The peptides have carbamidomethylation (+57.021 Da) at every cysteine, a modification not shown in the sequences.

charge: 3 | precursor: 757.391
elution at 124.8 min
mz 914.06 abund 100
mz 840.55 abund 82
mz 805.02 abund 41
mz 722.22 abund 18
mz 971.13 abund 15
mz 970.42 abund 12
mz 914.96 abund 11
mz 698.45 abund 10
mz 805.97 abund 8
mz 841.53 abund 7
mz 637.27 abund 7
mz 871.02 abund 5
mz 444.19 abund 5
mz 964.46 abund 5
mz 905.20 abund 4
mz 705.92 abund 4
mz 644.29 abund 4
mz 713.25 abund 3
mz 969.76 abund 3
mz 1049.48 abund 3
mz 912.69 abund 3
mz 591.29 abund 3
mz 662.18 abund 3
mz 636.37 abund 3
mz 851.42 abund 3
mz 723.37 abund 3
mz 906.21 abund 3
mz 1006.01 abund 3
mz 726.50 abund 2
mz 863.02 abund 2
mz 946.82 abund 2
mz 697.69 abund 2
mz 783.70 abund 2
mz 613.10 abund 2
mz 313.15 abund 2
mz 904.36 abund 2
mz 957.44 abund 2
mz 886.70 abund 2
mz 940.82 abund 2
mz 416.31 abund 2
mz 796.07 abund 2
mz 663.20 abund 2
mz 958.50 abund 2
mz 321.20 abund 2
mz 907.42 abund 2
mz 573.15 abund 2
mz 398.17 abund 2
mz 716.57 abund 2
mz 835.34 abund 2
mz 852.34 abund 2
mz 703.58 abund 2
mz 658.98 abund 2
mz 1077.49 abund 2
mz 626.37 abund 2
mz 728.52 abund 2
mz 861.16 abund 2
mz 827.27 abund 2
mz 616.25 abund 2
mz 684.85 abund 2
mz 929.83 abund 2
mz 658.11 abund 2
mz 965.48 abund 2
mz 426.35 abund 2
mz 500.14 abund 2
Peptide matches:
1) GDSALFAVNGFNILVDGGSDR[Label:13C(6)15N(4)]K[Label:13C(6)15N(2)] [99%]
PTMs: a heavy SILAC label on R21 and a heavy SILAC label on K22
Theoretical neutral mass: 2269.1458 Da
Cleavages seen: 10 of 21
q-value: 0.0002
Source protein: Microtubule-associated protein 1A (MAP1A, P78559)
Organism: Homo sapiens
Measured neutral mass: 2269.151 Da
Peak labels: 321.20 is y2+; 637.27 is y6+; 851.42 is y8+; 964.46 is y9+; 698.45 is y13++; 805.02 is y15++; 840.55 is y16++; 914.06 is y17++; 970.42 is y18++; 1006.01 is y19++; 444.19 is b5+; 591.29 is b6+; 313.15 is b4-H2O+; 644.29 is b7-H2O+; 852.34 is y8+ isotope; 965.48 is y9+ isotope

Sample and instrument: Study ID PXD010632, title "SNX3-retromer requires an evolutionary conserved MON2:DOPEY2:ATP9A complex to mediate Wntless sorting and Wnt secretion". Taxonomy: Homo sapiens. Recorded for this sample: strain: RPE-1; material: cell lysate; extract: GFP nanotrap immunoprecipitation; silac channels: GFP (light), GFP-SNX3 (medium), GFP-SNX12 (heavy). The protein sample was treated with trypsin for digestion. Instrument: LTQ Orbitrap Velos (fragmentation by CID). Fragments were measured at unit resolution, so match them within 0.5 m/z.